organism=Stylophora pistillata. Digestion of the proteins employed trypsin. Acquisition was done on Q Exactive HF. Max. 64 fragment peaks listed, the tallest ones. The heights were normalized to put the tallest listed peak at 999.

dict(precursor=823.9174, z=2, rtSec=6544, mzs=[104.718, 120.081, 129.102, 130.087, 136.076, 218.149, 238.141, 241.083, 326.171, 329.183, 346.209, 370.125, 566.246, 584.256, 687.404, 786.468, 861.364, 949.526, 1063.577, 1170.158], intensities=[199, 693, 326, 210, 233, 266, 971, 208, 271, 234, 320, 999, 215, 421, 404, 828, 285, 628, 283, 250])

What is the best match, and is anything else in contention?
  (-17.03)-QEELTNYVVEIQAK 99%

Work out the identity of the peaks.
129.102 is y1-H2O | 130.087 is y1-NH3 | 136.076 is immonium Y | 218.149 is y2 | 241.083 is b2 | 329.183 is y3-NH3 | 346.209 is y3 | 370.125 is b3 | 566.246 is b5-H2O | 584.256 is b5 | 687.404 is y6 | 786.468 is y7 | 861.364 is b7 | 949.526 is y8 | 1063.577 is y9

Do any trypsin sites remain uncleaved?
The peptide contains none.

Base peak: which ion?
The peak at m/z 370.125 comes from b3, that is, the first 3 residues (QEE), charge 1+.

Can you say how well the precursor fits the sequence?
Since the calculated m/z is 823.9172, the error works out to +0.2 ppm.